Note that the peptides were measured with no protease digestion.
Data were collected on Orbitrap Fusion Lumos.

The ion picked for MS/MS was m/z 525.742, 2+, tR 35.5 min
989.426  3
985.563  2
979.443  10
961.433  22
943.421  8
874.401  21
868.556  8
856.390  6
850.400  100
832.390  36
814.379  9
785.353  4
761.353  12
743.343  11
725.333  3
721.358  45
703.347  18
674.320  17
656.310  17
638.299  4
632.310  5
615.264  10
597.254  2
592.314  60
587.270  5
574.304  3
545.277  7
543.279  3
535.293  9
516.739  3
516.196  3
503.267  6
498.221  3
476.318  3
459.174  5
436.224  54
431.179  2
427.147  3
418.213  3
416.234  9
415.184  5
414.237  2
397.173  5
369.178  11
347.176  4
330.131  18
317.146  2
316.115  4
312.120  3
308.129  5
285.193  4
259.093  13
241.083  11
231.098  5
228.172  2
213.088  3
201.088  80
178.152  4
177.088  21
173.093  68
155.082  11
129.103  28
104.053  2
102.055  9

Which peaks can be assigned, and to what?
177.088 -> y2, 308.129 -> y3, 436.224 -> y4, 535.293 -> y5, 592.314 -> y6, 721.358 -> y7, 850.400 -> y8, 979.443 -> y9, 201.088 -> b2, 330.131 -> b3, 459.174 -> b4, 516.196 -> b5, 615.264 -> b6, 874.401 -> b8, 961.433 -> b9, 418.213 -> y4-H2O, 574.304 -> y6-H2O, 703.347 -> y7-H2O, 832.390 -> y8-H2O, 312.120 -> b3-H2O, 597.254 -> b6-H2O, 856.390 -> b8-H2O, 943.421 -> b9-H2O, 173.093 -> a2, 431.179 -> a4, 587.270 -> a6, 516.739 -> parent-H2O²⁺, 228.172 -> int(VK), 231.098 -> int(EE-CO), 241.083 -> int(EE-H2O), 259.093 -> int(EE), 285.193 -> int(GVK), 316.115 -> int(EEG), 347.176 -> int(KMS), 414.237 -> int(EGVK), 415.184 -> int(EEGV), 416.234 -> int(GVKM), 102.055 -> immonium E, 104.053 -> immonium M

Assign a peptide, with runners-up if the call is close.
AEEEGVKMSA
Confidence in the match: 0.99

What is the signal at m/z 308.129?
m/z 308.129, ion y3, the last 3 residues (MSA), charge 1+.

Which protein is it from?
Zinc finger protein 518A (ZNF518A, Q6AHZ1), residues 105 to 114.